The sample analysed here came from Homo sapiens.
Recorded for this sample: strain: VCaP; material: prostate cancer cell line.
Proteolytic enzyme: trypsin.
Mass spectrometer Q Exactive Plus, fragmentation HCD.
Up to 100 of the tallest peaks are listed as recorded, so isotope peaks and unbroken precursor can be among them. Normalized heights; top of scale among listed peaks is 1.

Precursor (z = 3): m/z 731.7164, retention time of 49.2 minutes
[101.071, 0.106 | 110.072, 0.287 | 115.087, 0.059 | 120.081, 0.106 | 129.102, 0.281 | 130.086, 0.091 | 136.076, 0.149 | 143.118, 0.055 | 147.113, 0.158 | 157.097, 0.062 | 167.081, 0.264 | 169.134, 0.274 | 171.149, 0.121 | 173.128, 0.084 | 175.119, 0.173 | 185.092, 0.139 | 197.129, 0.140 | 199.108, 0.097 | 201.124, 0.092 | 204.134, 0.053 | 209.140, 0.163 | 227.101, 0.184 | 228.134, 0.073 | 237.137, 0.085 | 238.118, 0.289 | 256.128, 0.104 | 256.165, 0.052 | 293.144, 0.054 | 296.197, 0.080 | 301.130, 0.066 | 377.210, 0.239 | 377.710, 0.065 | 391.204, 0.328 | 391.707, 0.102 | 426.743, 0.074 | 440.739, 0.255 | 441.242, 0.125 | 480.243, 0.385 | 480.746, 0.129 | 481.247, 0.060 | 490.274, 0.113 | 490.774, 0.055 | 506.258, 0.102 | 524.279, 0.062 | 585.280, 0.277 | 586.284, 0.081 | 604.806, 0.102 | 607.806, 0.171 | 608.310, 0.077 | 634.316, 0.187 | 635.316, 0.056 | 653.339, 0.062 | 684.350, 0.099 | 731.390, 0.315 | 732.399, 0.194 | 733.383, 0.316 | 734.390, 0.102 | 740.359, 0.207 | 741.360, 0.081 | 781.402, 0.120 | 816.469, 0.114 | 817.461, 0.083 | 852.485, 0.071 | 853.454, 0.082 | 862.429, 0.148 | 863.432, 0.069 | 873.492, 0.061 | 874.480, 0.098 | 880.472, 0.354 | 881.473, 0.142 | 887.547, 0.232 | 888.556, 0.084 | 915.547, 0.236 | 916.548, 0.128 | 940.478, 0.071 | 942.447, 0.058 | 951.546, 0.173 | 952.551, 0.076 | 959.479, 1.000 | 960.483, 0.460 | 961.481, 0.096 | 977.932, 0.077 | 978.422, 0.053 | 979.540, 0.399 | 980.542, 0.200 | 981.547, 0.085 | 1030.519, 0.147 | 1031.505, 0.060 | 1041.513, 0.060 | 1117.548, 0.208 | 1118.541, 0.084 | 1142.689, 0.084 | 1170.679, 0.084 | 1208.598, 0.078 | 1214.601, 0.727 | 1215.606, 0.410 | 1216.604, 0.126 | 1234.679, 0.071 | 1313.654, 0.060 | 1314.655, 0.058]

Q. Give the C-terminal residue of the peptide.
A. Arginine, symbol R.

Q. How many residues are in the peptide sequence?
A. 20 residues long.

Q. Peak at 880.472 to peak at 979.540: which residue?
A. Gap: 99.068 | Match: valine (V) | Residue mass: 99.068

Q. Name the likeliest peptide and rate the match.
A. SRPPM[Oxidation]PVVVPSAPEVQETTR (0.99)

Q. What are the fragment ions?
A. 101.071: imm Q, 157.097: PS-CO internal, 167.081: PS-H2O internal, 169.134: PV-CO internal, 175.119: y1, 185.092: PS internal, 197.129: PV internal, 199.108: PE-CO internal, 227.101: PE internal, 228.134: VQ internal, 238.118: PSA-H2O internal, 256.128: PSA internal, 293.144: b5++, 296.197: PVV internal, 391.204: b7++, 391.707: b7++ isotope, 440.739: b8++, 441.242: b8++ isotope, 480.243: y8++, 480.746: y8++ isotope, 481.247: y8++ 2nd isotope, 490.274: b9++, 490.774: b9++ isotope, 506.258: y4, 585.280: b5, 586.284: b5 isotope, 607.806: y11++, 608.310: y11++ isotope, 634.316: y5, 635.316: y5 isotope, 733.383: y6, 734.390: y6 isotope, 781.402: b7, 816.469: b8-CH4SO, 862.429: y7, 863.432: y7 isotope, 880.472: b8, 881.473: b8 isotope, 915.547: b9-CH4SO, 916.548: b9-CH4SO isotope, 942.447: y8-NH3, 951.546: a9, 952.551: a9 isotope, 959.479: y8, 960.483: y8 isotope, 961.481: y8 2nd isotope, 979.540: b9, 980.542: b9 isotope, 981.547: b9 2nd isotope, 1030.519: y9, 1117.548: y10, 1214.601: y11, 1215.606: y11 isotope, 1216.604: y11 2nd isotope

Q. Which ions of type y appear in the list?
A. y1, y4, y5, y6, y7, y8, y9, y10 and y11.